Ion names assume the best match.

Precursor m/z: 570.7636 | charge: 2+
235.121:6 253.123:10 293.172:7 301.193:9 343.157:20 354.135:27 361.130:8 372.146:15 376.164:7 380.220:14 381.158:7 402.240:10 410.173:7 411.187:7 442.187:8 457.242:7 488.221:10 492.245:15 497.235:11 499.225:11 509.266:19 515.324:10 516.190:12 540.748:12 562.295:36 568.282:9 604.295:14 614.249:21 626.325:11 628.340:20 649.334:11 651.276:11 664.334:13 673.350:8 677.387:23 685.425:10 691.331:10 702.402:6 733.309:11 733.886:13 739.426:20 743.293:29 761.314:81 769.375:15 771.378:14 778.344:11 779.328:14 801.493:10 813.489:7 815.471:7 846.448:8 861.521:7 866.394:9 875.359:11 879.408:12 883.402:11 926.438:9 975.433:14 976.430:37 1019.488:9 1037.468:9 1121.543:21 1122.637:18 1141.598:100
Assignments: b6 = 761.314, b6-18 = 743.293, b3-18 = 354.135, b5-18 = 614.249, y3 = 509.266, b3 = 372.146, y5 = 769.375, y2 = 380.220, PYEK[+86.0368] internal = 604.295, b7 = 975.433, y7-18^2 = 497.235, a6 = 733.309, b7^2 = 488.221, y6-17 = 866.394
Plausible peptides:
* EQNPYEK[+86.0368]F	good, 90%
PTMs: hydroxyisobutyrylation on K7 | Calculated monoisotopic mass: 1139.5135 Da | Backbone bonds with an ion: 4 of 7 | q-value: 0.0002 | Protein: Pituitary tumor-transforming gene 1 protein-interacting protein (Pttg1ip, Q8R143) | Location: 167-174 | Taxon: Mus musculus | Neutral mass: 1139.513 Da | Residues whose order the peaks leave open: E1-N3, P4-Y5

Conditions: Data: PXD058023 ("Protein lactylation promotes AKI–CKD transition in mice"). Sample source (organism): Mus musculus. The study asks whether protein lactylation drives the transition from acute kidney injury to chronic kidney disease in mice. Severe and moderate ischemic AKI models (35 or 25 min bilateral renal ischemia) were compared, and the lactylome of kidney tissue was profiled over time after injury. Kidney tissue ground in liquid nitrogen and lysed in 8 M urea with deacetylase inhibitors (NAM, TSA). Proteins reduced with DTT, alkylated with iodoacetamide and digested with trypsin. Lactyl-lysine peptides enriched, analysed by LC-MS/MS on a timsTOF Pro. Experimental condition: material: kidney. Digestion was done with trypsin. MS/MS acquired on timsTOF Pro. Multiply charged fragments may be listed at their singly charged m/z, since the data were charge-deconvoluted.